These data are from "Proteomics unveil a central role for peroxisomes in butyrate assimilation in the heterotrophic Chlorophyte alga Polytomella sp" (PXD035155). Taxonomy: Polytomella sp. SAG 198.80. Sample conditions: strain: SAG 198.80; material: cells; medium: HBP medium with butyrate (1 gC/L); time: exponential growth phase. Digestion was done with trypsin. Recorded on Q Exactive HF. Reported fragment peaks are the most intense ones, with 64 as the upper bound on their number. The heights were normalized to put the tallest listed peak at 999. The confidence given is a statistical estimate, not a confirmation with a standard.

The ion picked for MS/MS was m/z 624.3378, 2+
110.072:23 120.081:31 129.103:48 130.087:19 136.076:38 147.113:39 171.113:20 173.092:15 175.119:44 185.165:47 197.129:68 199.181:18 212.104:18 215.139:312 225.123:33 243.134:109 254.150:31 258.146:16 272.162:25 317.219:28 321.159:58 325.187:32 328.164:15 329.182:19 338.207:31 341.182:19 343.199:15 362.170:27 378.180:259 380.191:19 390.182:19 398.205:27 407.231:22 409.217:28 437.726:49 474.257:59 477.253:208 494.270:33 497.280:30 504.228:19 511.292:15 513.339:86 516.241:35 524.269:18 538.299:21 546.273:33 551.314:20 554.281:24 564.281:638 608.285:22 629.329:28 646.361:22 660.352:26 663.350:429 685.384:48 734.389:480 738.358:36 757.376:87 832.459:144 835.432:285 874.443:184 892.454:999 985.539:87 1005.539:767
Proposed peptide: EILGTAVSVGC(pam)K, probability 0.90
Modifications: propionamide on C11
Chemical formula: C53H94N14O18S
Calculated mass: 1246.6591 Da
Precursor error: +1.5 ppm
Explained intensity: 80%
Backbone bonds with an ion: 10 of 11
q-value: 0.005
Measured neutral mass: 1246.661 Da
Peaks accounted for:
129.10  y1-H2O
130.09  y1-NH3
147.11  y1
171.11  int(LG)
173.09  int(TA)
215.14  a2
225.12  b2-H2O
243.13  b2
254.15  int(LGT-H2O)
258.15  int(AVS)
272.16  int(LGT)
321.16  y2
329.18  int(GTAV)
338.21  b3-H2O
343.20  int(LGTA)
378.18  y3
409.22  y8-H2O(2+)
437.73  y9-H2O(2+)
477.25  y4
494.27  y10-H2O(2+)
546.27  y5-H2O
564.28  y5
663.35  y6
734.39  y7
835.43  y8
874.44  y9-H2O
892.45  y9
1005.54  y10